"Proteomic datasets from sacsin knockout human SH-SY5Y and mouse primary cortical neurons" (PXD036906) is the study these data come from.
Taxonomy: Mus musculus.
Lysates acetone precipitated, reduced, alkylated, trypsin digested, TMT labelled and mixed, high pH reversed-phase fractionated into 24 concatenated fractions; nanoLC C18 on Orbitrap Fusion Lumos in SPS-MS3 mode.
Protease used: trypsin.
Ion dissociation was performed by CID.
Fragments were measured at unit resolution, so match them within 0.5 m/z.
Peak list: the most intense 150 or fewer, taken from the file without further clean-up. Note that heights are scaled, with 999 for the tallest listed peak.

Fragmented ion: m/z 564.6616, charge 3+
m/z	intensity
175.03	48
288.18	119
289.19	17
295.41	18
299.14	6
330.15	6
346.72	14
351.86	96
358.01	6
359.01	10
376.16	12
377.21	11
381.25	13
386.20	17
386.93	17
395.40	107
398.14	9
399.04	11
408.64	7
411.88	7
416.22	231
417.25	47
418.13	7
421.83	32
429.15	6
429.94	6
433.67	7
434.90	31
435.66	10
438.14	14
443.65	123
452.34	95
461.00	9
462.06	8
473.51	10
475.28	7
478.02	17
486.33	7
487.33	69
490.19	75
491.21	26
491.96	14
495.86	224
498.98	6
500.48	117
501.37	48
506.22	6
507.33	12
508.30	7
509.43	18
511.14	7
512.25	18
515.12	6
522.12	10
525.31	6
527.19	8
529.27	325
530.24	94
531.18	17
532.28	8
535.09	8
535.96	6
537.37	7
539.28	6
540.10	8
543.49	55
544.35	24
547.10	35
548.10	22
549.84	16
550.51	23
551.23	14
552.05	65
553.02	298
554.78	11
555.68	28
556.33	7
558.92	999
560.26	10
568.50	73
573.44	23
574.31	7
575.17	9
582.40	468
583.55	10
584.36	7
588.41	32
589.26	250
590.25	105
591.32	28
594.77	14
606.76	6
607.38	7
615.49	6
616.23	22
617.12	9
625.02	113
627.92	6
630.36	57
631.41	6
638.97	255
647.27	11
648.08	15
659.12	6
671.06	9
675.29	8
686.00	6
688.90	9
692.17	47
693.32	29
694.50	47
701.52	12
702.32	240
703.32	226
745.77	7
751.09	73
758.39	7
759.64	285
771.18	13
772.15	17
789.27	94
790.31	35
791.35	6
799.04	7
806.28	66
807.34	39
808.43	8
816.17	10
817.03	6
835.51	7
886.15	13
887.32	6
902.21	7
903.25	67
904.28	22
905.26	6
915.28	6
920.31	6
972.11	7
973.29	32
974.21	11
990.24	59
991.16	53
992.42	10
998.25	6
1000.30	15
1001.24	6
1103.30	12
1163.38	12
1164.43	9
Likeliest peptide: (tmt)-FIVLSN(-nh3)NYLQIR - 0.70
Measured neutral mass: 1690.963 Da
Peak annotations:
y1 175.03
y2 288.18
b4^2 351.86
b5^2 or y6-NH3^2 395.40
y3 416.22
y3 iso1 417.25
b6^2 443.65
y7^2 452.34
b2 490.19
b2 iso1 491.21
y8^2 495.86
b7^2 500.48
y4 529.27
y4 iso1 530.24
precursor-H2O^3 558.92
b8^2 582.40
b3 589.26
b3 iso1 590.25
b9^2 638.97
y5 692.17
b4 702.32
b11^2 759.64
y6-NH3 or b5 789.27
y6 806.28
y6 iso1 807.34
y7 903.25
y7 iso1 904.28
y8 990.24